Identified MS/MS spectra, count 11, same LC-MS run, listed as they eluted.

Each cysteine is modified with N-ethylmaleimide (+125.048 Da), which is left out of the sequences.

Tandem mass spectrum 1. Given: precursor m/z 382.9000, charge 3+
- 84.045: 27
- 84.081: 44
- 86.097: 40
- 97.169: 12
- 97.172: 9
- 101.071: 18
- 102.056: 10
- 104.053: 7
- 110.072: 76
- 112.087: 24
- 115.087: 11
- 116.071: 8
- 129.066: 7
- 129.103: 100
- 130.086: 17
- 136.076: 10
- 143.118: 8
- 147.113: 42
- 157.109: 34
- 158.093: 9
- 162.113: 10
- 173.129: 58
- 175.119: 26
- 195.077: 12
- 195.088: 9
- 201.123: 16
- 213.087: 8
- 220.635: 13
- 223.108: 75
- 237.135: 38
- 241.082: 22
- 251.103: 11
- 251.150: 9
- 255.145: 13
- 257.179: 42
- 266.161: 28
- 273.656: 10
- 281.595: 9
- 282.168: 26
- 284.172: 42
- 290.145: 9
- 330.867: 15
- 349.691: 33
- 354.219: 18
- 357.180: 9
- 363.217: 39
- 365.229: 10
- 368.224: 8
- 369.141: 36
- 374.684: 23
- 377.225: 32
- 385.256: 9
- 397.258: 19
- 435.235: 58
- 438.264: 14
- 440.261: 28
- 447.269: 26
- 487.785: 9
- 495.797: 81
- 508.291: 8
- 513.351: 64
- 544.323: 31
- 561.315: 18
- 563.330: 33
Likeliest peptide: RPPVTRPAPR
Match confidence: 99%
Not ruled out: nothing close
Calculated monoisotopic mass: 1145.6782 Da; Error: +0.0 ppm; Organism: Drosophila melanogaster
Fragment assignments:
| m/z | ion |
|---|---|
| 175.119 | y1 |
| 440.261 | y4 |
| 220.635 | y4 2+ |
| 447.269 | y8 2+ |
| 495.797 | y9 2+ |
| 330.867 | y9 3+ |
| 354.219 | b6 2+ |
| 438.264 | b8 2+ |
| 157.109 | y1-H2O |
| 158.093 | y1-NH3 |
| 255.145 | y2-NH3 |
| 237.135 | b2-NH3 |
| 377.225 | prec-NH3 3+ |
| 112.087 | imm R-NH3 |

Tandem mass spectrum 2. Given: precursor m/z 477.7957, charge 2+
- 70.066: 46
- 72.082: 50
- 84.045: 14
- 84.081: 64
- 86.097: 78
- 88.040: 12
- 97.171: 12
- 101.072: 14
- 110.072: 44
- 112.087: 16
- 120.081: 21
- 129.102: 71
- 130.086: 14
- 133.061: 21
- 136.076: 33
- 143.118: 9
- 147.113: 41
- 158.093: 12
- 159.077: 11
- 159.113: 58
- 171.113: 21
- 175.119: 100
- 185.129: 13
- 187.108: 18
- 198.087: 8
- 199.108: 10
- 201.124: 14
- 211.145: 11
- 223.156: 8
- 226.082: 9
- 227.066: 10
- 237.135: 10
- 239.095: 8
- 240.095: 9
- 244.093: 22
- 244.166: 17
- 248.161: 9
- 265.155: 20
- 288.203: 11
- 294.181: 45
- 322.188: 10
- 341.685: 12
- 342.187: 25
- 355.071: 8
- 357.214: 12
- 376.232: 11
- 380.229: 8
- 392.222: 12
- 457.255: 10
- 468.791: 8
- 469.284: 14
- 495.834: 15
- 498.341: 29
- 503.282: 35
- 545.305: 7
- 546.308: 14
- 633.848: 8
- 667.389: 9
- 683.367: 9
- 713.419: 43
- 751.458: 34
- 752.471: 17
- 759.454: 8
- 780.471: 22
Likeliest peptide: SVNRPILR
Match confidence: 85%
Not ruled out: nothing close
Calculated monoisotopic mass: 953.5770 Da; Error: -0.2 ppm; Organism: Drosophila melanogaster
Fragment assignments:
| m/z | ion |
|---|---|
| 175.119 | y1 |
| 288.203 | y2 |
| 498.341 | y4 |
| 187.108 | b2 |
| 457.255 | b4 |
| 667.389 | b6 |
| 780.471 | b7 |
| 158.093 | y1-NH3 |
| 751.458 | y6-NH3 |
| 376.232 | y6-NH3 2+ |
| 159.113 | a2 |
| 468.791 | prec-H2O 2+ |
| 469.284 | prec-NH3 2+ |
| 70.066 | imm P |
| 72.082 | imm V |
| 86.097 | imm L/I |
| 112.087 | imm R-NH3 |

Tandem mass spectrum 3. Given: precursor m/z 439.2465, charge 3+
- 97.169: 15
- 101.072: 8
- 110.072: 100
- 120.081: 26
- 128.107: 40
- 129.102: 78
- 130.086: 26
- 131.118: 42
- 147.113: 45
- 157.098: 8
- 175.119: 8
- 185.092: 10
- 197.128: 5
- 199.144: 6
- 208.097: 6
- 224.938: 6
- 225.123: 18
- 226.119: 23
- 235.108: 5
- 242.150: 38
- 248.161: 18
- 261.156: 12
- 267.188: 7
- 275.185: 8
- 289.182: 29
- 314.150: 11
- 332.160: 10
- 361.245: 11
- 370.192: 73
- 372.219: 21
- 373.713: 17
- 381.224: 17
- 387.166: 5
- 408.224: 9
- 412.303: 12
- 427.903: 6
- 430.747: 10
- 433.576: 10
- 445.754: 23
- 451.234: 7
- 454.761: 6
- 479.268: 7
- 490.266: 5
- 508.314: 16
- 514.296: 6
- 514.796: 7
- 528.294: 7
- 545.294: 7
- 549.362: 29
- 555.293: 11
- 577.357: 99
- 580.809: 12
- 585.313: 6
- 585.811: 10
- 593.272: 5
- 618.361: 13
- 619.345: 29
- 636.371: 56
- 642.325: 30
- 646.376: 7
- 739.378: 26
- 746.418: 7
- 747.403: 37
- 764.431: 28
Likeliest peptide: RVIAHPSFFNK
Match confidence: 99%
Not ruled out: nothing close
Calculated monoisotopic mass: 1314.7197 Da; Error: -1.5 ppm
Fragment assignments:
| m/z | ion |
|---|---|
| 147.113 | y1 |
| 261.156 | y2 |
| 408.224 | y3 |
| 555.293 | y4 |
| 642.325 | y5 |
| 739.378 | y6 |
| 370.192 | y6 2+ |
| 577.357 | b5 |
| 289.182 | b5 2+ |
| 381.224 | b7 2+ |
| 454.761 | b8 2+ |
| 528.294 | b9 2+ |
| 585.313 | b10 2+ |
| 129.102 | y1-H2O |
| 130.086 | y1-NH3 |
| 120.081 | b2-NH3 2+ |
| 372.219 | b7-H2O 2+ |
| 445.754 | b8-H2O 2+ |
| 549.362 | a5 |
| 433.576 | prec-NH3 3+ |
| 157.098 | int PS-CO |
| 185.092 | int PS |
| 235.108 | int SF |
| 314.150 | int PSF-H2O |
| 332.160 | int PSF |
| 593.272 | int PSFFN |
| 110.072 | imm H |
Probably mixed in: LQQFLTK (2+, m/z 439.26): b2 242.150, y2 248.161, y3 361.245, y4 508.314, y5 636.371, y6 764.431

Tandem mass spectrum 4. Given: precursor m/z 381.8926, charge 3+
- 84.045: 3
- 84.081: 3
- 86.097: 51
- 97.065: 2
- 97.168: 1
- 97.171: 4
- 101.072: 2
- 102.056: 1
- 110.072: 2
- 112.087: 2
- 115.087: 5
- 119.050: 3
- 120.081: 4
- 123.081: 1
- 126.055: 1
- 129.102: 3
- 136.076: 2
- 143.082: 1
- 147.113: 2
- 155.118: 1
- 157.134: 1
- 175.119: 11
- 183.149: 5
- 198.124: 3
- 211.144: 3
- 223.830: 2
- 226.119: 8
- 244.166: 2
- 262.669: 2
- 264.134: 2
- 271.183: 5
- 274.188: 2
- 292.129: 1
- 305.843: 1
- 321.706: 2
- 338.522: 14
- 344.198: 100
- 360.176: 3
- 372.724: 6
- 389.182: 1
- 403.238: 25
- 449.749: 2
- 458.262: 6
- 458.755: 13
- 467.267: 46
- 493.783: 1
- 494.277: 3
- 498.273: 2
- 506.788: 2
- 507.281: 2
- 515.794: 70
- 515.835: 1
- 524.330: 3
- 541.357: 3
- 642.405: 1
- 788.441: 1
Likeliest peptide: LPQYTPLRR
Match confidence: 99%
Not ruled out: nothing close
Calculated monoisotopic mass: 1142.6560 Da; Error: -0.0 ppm; Organism: Drosophila melanogaster
Fragment assignments:
| m/z | ion |
|---|---|
| 175.119 | y1 |
| 541.357 | y4 |
| 271.183 | y4 2+ |
| 642.405 | y5 |
| 321.706 | y5 2+ |
| 403.238 | y6 2+ |
| 467.267 | y7 2+ |
| 515.794 | y8 2+ |
| 344.198 | y8 3+ |
| 211.144 | b2 |
| 524.330 | y4-NH3 |
| 262.669 | y4-NH3 2+ |
| 788.441 | y6-NH3 |
| 458.262 | y7-H2O 2+ |
| 458.755 | y7-NH3 2+ |
| 506.788 | y8-H2O 2+ |
| 507.281 | y8-NH3 2+ |
| 183.149 | a2 |
| 198.124 | int PQ-CO |
| 226.119 | int PQ |
| 264.134 | int QY-CO |
| 292.129 | int QY |
| 389.182 | int PQY |
| 84.045 | imm Q-NH3 |
| 86.097 | imm L/I |
| 101.072 | imm Q |
| 112.087 | imm R-NH3 |
| 136.076 | imm Y |

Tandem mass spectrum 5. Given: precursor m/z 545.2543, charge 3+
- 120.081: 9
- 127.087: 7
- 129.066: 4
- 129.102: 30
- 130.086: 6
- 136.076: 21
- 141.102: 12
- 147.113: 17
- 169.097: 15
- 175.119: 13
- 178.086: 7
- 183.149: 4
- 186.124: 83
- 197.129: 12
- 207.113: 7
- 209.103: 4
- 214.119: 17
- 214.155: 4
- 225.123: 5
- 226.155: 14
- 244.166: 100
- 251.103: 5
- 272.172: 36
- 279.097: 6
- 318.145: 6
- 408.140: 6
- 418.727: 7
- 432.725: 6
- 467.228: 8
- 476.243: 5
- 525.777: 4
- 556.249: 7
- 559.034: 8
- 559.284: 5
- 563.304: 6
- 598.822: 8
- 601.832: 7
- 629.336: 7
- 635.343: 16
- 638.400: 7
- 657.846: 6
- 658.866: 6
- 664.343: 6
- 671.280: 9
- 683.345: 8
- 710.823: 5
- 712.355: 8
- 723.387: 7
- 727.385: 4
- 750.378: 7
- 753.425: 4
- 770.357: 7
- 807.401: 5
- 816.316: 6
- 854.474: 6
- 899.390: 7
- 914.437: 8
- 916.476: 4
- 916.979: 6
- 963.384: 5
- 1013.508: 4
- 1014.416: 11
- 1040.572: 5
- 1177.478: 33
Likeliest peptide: NVYDEVDGHFVDPK
Match confidence: 90%
Not ruled out: nothing close
Calculated monoisotopic mass: 1632.7420 Da; Error: -0.6 ppm; Organism: Drosophila melanogaster
Fragment assignments:
| m/z | ion |
|---|---|
| 147.113 | y1 |
| 244.166 | y2 |
| 914.437 | y8 |
| 1013.508 | y9 |
| 710.823 | y12 2+ |
| 214.119 | b2 |
| 129.102 | y1-H2O |
| 130.086 | y1-NH3 |
| 226.155 | y2-H2O |
| 186.124 | a2 |
| 408.140 | int YDE |
| 120.081 | imm F |
| 136.076 | imm Y |

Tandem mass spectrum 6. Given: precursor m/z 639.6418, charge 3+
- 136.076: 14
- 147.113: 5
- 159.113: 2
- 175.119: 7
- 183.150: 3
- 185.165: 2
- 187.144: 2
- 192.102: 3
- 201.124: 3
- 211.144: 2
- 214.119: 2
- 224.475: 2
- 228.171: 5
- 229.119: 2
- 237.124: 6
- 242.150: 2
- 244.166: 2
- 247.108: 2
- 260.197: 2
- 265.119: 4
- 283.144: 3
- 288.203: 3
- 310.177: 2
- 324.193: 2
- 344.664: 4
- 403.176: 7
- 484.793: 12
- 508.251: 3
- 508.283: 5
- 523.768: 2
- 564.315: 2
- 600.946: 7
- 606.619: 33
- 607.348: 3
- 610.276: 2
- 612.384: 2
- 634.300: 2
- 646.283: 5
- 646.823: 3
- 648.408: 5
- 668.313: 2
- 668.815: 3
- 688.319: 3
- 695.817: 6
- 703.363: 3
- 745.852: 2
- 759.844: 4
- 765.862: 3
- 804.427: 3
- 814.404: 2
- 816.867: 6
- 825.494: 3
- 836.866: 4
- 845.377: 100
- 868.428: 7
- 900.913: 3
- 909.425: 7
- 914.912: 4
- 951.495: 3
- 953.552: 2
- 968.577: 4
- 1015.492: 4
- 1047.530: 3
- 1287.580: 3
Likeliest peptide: VKGNQVFCLDRECR
Match confidence: 99%
Not ruled out: nothing close
Calculated monoisotopic mass: 1915.9033 Da; Error: +0.1 ppm; Organism: Drosophila melanogaster
Fragment assignments:
| m/z | ion |
|---|---|
| 175.119 | y1 |
| 403.176 | y2 |
| 688.319 | y4 |
| 344.664 | y4 2+ |
| 646.283 | y8 2+ |
| 695.817 | y9 2+ |
| 759.844 | y10 2+ |
| 816.867 | y11 2+ |
| 845.377 | y12 2+ |
| 909.425 | y13 2+ |
| 606.619 | y13 3+ |
| 228.171 | b2 |
| 836.866 | y12-NH3 2+ |
| 900.913 | y13-NH3 2+ |
| 211.144 | b2-NH3 |
| 201.124 | int LD-CO |
| 229.119 | int LD |

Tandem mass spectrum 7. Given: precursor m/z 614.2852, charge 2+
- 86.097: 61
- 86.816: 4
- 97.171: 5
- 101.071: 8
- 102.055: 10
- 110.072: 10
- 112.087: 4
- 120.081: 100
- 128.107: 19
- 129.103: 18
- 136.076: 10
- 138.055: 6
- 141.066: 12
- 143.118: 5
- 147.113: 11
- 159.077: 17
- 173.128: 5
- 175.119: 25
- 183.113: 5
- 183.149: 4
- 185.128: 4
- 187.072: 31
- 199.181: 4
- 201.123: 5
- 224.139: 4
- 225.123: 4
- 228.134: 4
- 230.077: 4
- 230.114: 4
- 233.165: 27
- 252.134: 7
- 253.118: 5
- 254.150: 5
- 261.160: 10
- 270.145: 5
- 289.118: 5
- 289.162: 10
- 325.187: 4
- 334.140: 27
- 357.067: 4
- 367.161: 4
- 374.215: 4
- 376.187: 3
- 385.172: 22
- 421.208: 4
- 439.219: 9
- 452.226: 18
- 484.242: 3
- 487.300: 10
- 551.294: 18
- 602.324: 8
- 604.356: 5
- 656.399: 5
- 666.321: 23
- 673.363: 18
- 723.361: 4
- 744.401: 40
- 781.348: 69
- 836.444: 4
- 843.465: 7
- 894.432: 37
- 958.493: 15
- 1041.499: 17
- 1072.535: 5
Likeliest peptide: GEFLDDVYNR
Match confidence: 99%
Not ruled out: nothing close
Calculated monoisotopic mass: 1226.5568 Da; Error: -0.7 ppm; Organism: Drosophila melanogaster
Fragment assignments:
| m/z | ion |
|---|---|
| 175.119 | y1 |
| 289.162 | y2 |
| 452.226 | y3 |
| 551.294 | y4 |
| 666.321 | y5 |
| 781.348 | y6 |
| 894.432 | y7 |
| 1041.499 | y8 |
| 187.072 | b2 |
| 334.140 | b3 |
| 159.077 | a2 |
| 233.165 | int FL-CO |
| 261.160 | int FL |
| 376.187 | int FLD |
| 86.097 | imm L/I |
| 102.055 | imm E |
| 112.087 | imm R-NH3 |
| 120.081 | imm F |
| 136.076 | imm Y |

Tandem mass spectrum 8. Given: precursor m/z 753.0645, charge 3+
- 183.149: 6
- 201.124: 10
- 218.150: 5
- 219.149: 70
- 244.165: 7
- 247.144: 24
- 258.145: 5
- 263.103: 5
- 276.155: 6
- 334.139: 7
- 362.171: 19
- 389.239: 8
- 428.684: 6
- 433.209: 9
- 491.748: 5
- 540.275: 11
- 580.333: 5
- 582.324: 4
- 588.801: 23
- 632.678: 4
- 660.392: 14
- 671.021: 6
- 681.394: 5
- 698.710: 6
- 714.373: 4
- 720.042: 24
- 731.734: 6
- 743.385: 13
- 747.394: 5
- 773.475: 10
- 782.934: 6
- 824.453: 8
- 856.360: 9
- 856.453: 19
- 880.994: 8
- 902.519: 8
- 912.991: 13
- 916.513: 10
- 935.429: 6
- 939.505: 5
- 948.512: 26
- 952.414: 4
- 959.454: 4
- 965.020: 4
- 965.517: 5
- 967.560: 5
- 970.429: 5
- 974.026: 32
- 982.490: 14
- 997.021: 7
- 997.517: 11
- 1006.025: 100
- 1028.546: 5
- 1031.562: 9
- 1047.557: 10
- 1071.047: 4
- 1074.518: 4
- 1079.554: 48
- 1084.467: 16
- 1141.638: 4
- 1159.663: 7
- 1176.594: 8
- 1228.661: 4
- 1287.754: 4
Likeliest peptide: VFDAIM[Oxidation]NYKKEEIGTLLEK
Match confidence: 99%
Not ruled out: nothing close
Calculated monoisotopic mass: 2256.1712 Da; Error: +0.2 ppm; Organism: Drosophila melanogaster
Fragment assignments:
| m/z | ion |
|---|---|
| 276.155 | y2 |
| 389.239 | y3 |
| 660.392 | y6 |
| 773.475 | y7 |
| 902.519 | y8 |
| 1031.562 | y9 |
| 1159.663 | y10 |
| 580.333 | y10 2+ |
| 1287.754 | y11 |
| 782.934 | y13 2+ |
| 856.453 | y14 2+ |
| 912.991 | y15 2+ |
| 948.512 | y16 2+ |
| 632.678 | y16 3+ |
| 1006.025 | y17 2+ |
| 671.021 | y17 3+ |
| 1079.554 | y18 2+ |
| 720.042 | y18 3+ |
| 247.144 | b2 |
| 362.171 | b3 |
| 433.209 | b4 |
| 970.429 | b8 |
| 258.145 | y2-H2O |
| 1141.638 | y10-H2O |
| 824.453 | y14-CH4SO 2+ |
| 880.994 | y15-CH4SO 2+ |
| 916.513 | y16-CH4SO 2+ |
| 939.505 | y16-H2O 2+ |
| 974.026 | y17-CH4SO 2+ |
| 997.021 | y17-H2O 2+ |
| 997.517 | y17-NH3 2+ |
| 1047.557 | y18-CH4SO 2+ |
| 1071.047 | y18-NH3 2+ |
| 219.149 | a2 |
| 731.734 | prec-CH4SO 3+ |
| 747.394 | prec-NH3 3+ |
| 263.103 | int FD |
| 334.139 | int FDA |

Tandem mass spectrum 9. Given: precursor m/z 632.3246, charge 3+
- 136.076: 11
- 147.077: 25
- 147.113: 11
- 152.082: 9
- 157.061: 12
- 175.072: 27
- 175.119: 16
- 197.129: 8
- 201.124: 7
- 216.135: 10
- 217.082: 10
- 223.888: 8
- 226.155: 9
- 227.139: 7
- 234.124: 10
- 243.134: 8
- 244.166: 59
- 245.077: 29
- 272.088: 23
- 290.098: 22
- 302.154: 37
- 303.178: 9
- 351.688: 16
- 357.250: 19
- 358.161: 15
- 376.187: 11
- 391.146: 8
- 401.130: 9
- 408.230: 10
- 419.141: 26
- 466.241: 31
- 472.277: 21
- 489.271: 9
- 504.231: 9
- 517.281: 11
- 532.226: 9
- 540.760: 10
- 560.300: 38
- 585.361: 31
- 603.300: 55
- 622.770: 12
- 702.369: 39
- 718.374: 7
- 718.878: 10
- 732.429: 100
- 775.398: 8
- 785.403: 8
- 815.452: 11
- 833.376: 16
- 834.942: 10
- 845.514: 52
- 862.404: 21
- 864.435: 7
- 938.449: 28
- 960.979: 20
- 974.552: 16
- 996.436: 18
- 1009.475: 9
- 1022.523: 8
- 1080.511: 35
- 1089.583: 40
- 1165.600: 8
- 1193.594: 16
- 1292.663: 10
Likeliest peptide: TDFRGVADFAIVHYAGR
Match confidence: 99%
Not ruled out: nothing close
Calculated monoisotopic mass: 1893.9486 Da; Error: +1.8 ppm
Fragment assignments:
| m/z | ion |
|---|---|
| 175.119 | y1 |
| 303.178 | y3 |
| 466.241 | y4 |
| 603.300 | y5 |
| 302.154 | y5 2+ |
| 702.369 | y6 |
| 351.688 | y6 2+ |
| 815.452 | y7 |
| 408.230 | y7 2+ |
| 517.281 | y9 2+ |
| 560.300 | y15 3+ |
| 217.082 | b2 |
| 862.404 | b8 |
| 1009.475 | b9 |
| 1080.511 | b10 |
| 540.760 | b10 2+ |
| 1193.594 | b11 |
| 1292.663 | b12 |
| 1165.600 | a11 |
| 136.076 | imm Y |

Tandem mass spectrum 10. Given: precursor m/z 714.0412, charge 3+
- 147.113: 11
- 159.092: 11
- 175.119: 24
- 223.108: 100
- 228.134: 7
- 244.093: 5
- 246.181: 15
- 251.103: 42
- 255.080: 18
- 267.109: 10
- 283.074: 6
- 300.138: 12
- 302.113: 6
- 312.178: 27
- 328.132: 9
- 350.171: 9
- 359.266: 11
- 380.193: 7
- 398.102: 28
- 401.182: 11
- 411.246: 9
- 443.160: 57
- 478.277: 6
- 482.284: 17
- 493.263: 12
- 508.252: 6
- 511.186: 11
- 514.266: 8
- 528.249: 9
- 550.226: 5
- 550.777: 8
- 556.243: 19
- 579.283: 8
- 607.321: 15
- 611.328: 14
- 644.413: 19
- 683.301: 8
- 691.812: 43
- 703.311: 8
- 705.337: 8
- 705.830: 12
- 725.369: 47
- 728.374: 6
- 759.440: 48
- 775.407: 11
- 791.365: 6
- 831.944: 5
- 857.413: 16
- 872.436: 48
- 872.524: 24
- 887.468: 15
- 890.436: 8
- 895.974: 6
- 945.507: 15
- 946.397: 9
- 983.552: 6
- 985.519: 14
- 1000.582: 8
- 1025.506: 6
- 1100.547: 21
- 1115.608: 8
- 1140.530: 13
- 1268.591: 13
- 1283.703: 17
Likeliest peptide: SYVQLHEPADQIDWVIVK
Match confidence: 99%
Not ruled out: nothing close
Calculated monoisotopic mass: 2139.1001 Da; Error: +0.8 ppm
Fragment assignments:
| m/z | ion |
|---|---|
| 147.113 | y1 |
| 246.181 | y2 |
| 359.266 | y3 |
| 644.413 | y5 |
| 759.440 | y6 |
| 872.524 | y7 |
| 1000.582 | y8 |
| 1115.608 | y9 |
| 1283.703 | y11 |
| 775.407 | y13 2+ |
| 831.944 | y14 2+ |
| 895.974 | y15 2+ |
| 945.507 | y16 2+ |
| 251.103 | b2 |
| 350.171 | b3 |
| 728.374 | b6 |
| 857.413 | b7 |
| 1025.506 | b9 |
| 1140.530 | b10 |
| 1268.591 | b11 |
| 983.552 | y8-NH3 |
| 887.468 | y15-NH3 2+ |
| 223.108 | a2 |
| 228.134 | int VQ |
| 244.093 | int DQ |
| 267.109 | int HE |
| 302.113 | int DW |
| 380.193 | int LHE |
| 401.182 | int DWV |
| 478.277 | int VQLH |
| 508.252 | int QLHE |
| 514.266 | int IDWV |
| 159.092 | imm W |
Probably mixed in: CVDLFNEAVHR (2+, m/z 714.34): y1 175.119, y2 312.178, b2 328.132, y3 411.246, b3 443.160, y4 482.284, b4 556.243, y5 611.328, b5 703.311, y6 725.369, y7 872.436, b7 946.397, y8 985.519, y9 1100.547

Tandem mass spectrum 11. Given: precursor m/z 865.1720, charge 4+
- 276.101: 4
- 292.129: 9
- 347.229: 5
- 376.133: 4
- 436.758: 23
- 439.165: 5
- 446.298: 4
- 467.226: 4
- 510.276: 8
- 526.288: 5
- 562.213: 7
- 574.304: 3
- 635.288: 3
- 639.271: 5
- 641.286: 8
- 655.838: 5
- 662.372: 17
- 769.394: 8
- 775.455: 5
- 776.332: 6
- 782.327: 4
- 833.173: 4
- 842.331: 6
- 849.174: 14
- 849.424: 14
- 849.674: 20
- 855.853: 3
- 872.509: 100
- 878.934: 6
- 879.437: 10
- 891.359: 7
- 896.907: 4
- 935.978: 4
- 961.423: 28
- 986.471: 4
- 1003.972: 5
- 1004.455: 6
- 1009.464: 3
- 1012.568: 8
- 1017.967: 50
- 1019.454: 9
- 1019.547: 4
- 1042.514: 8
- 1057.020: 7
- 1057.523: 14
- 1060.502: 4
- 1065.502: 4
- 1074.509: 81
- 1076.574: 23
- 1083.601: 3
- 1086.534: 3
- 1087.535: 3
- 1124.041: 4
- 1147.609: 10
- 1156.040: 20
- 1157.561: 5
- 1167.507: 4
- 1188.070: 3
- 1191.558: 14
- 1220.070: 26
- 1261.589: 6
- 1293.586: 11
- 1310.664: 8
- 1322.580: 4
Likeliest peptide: KPASFM[Oxidation]TSICDERGQELIYAGM[Oxidation]PISEVLSK
Match confidence: 90%
Not ruled out: nothing close
Calculated monoisotopic mass: 3456.6615 Da; Error: -0.8 ppm
Fragment assignments:
| m/z | ion |
|---|---|
| 347.229 | y3 |
| 446.298 | y4 |
| 662.372 | y6 |
| 775.455 | y7 |
| 872.509 | y8 |
| 436.758 | y8 2+ |
| 1019.547 | y9 |
| 510.276 | y9 2+ |
| 1076.574 | y10 |
| 1147.609 | y11 |
| 574.304 | y11 2+ |
| 1310.664 | y12 |
| 655.838 | y12 2+ |
| 1322.580 | b11 |
| 896.907 | b15 2+ |
| 961.423 | b16 2+ |
| 641.286 | b16 3+ |
| 1017.967 | b17 2+ |
| 1074.509 | b18 2+ |
| 1156.040 | b19 2+ |
| 1191.558 | b20 2+ |
| 1220.070 | b21 2+ |
| 1293.586 | b22 2+ |
| 1012.568 | y10-CH4SO |
| 1083.601 | y11-CH4SO |
| 1065.502 | b18-H2O 2+ |
| 849.174 | prec-CH4SO 4+ |
| 276.101 | int AGM[Oxidation] |
| 292.129 | int YAG |
| 439.165 | int YAGM[Oxidation] |
| 526.288 | int PISEV |
| 849.424 | prec-CH4SO 4+ iso1 |
| 849.674 | prec-CH4SO 4+ iso2 |

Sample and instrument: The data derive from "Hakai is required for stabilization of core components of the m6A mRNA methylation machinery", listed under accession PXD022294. Species sampled: Drosophila melanogaster. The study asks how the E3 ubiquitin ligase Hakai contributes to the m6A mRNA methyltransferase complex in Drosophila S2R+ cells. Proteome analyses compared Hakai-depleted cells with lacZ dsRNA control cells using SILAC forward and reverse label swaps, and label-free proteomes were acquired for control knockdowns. The sample: strain: S2R+; material: cells; genotype: control knockdown (lacZ dsRNA). Proteins were digested with trypsin. The measurements used Q Exactive Plus as the mass spectrometer and HCD for fragmentation.